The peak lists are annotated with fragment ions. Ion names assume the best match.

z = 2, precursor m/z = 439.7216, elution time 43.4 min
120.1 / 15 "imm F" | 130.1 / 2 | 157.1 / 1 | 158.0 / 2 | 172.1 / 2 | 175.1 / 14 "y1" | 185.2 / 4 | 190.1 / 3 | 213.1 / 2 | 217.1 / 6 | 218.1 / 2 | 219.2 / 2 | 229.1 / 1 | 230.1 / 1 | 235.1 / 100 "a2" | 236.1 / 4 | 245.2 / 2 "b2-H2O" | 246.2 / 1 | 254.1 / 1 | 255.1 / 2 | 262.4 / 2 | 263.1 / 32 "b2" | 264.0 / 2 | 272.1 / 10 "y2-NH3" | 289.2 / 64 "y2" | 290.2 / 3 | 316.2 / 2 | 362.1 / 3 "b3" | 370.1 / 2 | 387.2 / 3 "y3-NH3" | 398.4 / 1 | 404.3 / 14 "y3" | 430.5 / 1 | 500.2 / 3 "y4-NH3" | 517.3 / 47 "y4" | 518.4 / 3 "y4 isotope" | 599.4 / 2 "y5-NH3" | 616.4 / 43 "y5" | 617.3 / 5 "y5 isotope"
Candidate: DFVLDNR (almost certain)
Modifications: none; Formula: C38H59N11O13; Theoretical neutral mass: 877.4294 Da; Matched intensity: 88%; Bond coverage: 5 of 6; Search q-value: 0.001; Measured neutral mass: 877.429 Da; Order not fixed by the main ion series: D1-F2

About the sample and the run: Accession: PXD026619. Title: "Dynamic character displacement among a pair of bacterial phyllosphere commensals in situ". Species listed for the study: Rhizobium sp. Leaf68 and Sphingomonas sp. Leaf257. Proteins were digested with trypsin. Fragmentation: HCD; instrument: Orbitrap Fusion. MS2 resolution: low (0.5 m/z tolerance).